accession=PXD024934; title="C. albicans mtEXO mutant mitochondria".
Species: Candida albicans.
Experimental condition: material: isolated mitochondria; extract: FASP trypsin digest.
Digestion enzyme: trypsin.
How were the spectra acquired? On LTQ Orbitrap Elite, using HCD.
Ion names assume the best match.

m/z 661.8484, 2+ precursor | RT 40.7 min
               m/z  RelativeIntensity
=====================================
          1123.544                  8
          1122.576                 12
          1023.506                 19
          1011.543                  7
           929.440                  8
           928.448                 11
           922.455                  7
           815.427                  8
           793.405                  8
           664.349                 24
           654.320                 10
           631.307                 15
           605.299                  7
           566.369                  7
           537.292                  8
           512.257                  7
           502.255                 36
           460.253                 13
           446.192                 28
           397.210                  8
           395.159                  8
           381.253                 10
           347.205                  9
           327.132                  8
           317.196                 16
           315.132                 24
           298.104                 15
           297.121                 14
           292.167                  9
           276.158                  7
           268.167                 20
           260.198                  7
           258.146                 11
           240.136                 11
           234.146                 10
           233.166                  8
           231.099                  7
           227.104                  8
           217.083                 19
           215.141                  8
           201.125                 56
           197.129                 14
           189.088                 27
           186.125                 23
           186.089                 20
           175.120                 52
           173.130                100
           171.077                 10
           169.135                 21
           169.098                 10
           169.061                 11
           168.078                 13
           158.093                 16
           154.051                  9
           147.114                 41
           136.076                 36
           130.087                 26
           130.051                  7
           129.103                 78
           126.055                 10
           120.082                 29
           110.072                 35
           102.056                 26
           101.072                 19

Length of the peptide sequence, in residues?
Peptide length = 11 residues.

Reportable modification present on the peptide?
No.

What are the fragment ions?
173.13 [a2], 129.10 [y1-H2O], 201.13 [b2], 147.11 [y1], 502.26 [y4], 136.08 [immonium Y], 130.09 [y1-NH3], 102.06 [immonium E], 1023.51 [y8], 1122.58 [y9], 258.15 [y2-H2O], 397.21 [y6++], 276.16 [y2], 512.26 [y8++], 922.46 [y7]

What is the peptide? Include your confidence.
SIVTEYKPEEK
Estimated probability: 0.99

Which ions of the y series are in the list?
y1, y2, y4, y6, y7, y8 and y9.

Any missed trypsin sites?
Zero.